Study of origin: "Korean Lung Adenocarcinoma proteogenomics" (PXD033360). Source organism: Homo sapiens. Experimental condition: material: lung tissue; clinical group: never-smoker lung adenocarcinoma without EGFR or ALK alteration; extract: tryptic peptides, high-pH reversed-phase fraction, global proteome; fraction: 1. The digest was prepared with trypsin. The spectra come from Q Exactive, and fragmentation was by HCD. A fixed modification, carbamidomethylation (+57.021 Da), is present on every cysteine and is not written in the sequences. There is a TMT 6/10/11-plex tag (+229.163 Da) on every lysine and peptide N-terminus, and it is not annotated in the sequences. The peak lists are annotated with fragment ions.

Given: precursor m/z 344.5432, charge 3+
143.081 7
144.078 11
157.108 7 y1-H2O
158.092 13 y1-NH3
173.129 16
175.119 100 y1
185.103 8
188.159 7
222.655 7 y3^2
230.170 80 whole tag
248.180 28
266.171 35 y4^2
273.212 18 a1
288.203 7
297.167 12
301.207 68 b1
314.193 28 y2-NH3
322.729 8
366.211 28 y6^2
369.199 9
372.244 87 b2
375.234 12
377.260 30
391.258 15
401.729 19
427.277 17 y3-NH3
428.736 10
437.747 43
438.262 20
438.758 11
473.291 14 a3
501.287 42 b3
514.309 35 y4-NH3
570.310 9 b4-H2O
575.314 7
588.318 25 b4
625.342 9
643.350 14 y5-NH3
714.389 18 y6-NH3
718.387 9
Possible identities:
1. AAESIRR (confidence 0.90)
2. AAESLRR (confidence 0.10)
The I/L forms fit the peaks equally well.
Formula: C40[13C]4H79N14[15N]O13
Monoisotopic mass: 1030.6086 Da
Error: -0.8 ppm
Share of listed intensity explained: 68%
Backbone bonds with an ion: 5 of 6